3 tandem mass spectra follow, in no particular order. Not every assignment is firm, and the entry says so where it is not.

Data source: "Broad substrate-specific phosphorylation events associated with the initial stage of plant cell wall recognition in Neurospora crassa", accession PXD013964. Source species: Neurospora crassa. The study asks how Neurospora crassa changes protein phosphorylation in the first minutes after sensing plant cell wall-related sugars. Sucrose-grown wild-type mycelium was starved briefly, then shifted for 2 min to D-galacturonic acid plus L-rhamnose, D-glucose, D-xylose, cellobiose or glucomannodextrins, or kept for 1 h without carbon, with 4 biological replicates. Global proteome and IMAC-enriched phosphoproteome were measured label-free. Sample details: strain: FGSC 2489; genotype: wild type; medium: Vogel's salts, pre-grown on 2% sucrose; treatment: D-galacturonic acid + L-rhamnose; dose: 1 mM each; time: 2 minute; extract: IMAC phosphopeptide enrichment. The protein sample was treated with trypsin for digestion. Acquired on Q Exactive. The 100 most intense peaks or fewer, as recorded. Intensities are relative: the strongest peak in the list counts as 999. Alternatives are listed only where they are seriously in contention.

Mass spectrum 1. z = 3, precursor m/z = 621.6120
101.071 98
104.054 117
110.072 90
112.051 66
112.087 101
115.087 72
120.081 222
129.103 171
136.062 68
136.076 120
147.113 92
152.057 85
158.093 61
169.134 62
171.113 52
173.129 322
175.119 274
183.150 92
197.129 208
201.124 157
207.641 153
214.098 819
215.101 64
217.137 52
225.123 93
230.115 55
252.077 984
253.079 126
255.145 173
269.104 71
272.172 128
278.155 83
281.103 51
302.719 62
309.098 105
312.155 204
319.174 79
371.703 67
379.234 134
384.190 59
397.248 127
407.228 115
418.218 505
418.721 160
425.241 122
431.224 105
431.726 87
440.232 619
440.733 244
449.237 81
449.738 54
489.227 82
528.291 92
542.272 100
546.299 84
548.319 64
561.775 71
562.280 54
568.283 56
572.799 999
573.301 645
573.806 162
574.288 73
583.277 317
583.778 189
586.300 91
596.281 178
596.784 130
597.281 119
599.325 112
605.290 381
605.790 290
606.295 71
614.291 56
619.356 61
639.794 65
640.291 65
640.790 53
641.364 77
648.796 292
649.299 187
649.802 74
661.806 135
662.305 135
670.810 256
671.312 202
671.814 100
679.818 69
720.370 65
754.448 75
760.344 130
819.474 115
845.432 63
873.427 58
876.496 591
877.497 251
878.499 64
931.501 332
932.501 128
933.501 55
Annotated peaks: y1 (175.119) | y3 (319.174) | y8 2+ (489.227) | b2 (225.123) | b3 (312.155) | b4 (425.241) | y1-NH3 (158.093) | y6-H3PO4 (586.300) | y7-H3PO4 2+ (371.703) | y8-H3PO4 2+ (440.232) | y10-H3PO4 2+ (561.775) | y11-H3PO4 2+ (605.290) | y12-H3PO4 2+ (670.810) | b4-H2O (407.228) | a2 (197.129) | a4 (397.248) | imm(Q) (101.071) | imm(M) (104.054) | imm(H) (110.072) | imm(R-NH3) (112.087) | y8-H3PO4 2+ 13C (440.733) | y10-H3PO4 2+ 13C (562.280) | y11-H3PO4 2+ 13C (605.790) | y11-H3PO4 2+ 13C2 (606.295) | y12-H3PO4 2+ 13C (671.312) | y12-H3PO4 2+ 13C2 (671.814)
Sequence: [-17.0265]-QLSLMSQDHRPTS[+79.9663]SGR - 0.65; else [-17.0265]-QLSLMSQDHRPT[+79.9663]SSGR - 0.30
Too few site-determining ions to place the modification firmly.

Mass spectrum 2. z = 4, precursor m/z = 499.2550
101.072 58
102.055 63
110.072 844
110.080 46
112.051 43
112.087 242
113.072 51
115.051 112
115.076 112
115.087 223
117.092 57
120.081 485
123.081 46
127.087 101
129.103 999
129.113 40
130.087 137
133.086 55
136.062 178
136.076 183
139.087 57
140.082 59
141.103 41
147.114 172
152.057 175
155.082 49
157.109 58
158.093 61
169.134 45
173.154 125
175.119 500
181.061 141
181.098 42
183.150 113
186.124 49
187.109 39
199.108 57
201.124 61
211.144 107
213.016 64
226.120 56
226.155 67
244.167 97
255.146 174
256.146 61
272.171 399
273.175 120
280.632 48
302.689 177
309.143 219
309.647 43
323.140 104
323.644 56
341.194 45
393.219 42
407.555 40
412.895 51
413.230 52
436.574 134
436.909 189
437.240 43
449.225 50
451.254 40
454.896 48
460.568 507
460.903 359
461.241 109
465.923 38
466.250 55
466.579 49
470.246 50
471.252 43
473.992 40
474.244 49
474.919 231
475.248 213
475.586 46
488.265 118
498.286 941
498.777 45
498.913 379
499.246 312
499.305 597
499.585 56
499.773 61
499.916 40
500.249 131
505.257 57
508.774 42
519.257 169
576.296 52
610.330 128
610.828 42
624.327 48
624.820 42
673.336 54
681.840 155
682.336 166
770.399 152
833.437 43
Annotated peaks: y1 (175.119) | y2 (272.171) | y5 (673.336) | y6 (770.399) | y1-H2O (157.109) | y1-NH3 (158.093) | y2-NH3 (255.146) | b3-H3PO4 (341.194) | b4-H3PO4 (488.265) | a1 (129.113) | imm(H) (110.072) | imm(R-NH3) (112.087) | imm(F) (120.081) | imm(Y) (136.076) | y2 13C (273.175)
Sequence: RT[+79.9663]TFPSNVKLPYTHPR - 0.40; else RTT[+79.9663]FPSNVKLPYTHPR - 0.40; else RTTFPS[+79.9663]NVKLPYTHPR - 0.20
Too few site-determining ions to place the modification firmly.

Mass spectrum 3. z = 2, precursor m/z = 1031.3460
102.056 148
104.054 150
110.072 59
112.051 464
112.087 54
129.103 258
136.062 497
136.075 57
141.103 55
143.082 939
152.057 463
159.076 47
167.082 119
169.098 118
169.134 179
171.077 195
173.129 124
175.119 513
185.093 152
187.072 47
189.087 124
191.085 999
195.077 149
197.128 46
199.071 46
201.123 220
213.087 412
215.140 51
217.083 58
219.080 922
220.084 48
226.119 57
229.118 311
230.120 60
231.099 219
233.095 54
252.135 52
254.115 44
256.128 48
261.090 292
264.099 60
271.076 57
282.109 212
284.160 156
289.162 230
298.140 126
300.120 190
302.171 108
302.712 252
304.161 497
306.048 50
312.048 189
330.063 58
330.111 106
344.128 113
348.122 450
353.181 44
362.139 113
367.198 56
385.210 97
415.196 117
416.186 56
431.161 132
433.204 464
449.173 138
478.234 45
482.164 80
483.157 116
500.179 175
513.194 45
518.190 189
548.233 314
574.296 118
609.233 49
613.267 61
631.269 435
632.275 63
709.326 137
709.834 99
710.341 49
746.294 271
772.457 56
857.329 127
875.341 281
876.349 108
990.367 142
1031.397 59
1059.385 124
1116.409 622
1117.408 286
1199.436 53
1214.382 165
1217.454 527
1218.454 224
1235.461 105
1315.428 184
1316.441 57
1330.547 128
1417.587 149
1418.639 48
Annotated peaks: y1 (175.119) | y2 (304.161) | y3 (433.204) | y4 (548.233) | b2 (219.080) | b3 (348.122) | b4 (449.173) | y3-H2O (415.196) | y6-H3PO4 (746.294) | y7-H3PO4 (875.341) | y8-H3PO4 (990.367) | y10-H2O (1214.382) | b3-H2O (330.111) | b4-H2O (431.161) | b5-H2O (518.190) | b6-H2O (631.269) | b12-H3PO4 (1235.461) | b12-H2O (1315.428) | a2 (191.085) | internal-TSL-H2O (284.160) | internal-TSL (302.171) | internal-MET-H2O (344.128) | internal-MET (362.139) | imm(E) (102.056) | imm(M) (104.054) | imm(R-NH3) (112.087) | b2 13C (220.084) | b6-H2O 13C (632.275) | y7-H3PO4 13C (876.349) | b12-H2O 13C (1316.441)
Sequence: SMETSLT[+79.9663]GSDEDT[+79.9663]DEER - 0.55; else SMETSLTGS[+79.9663]DEDT[+79.9663]DEER - 0.25; else SMETS[+79.9663]LTGSDEDT[+79.9663]DEER - 0.15
Too few site-determining ions to place the modification firmly.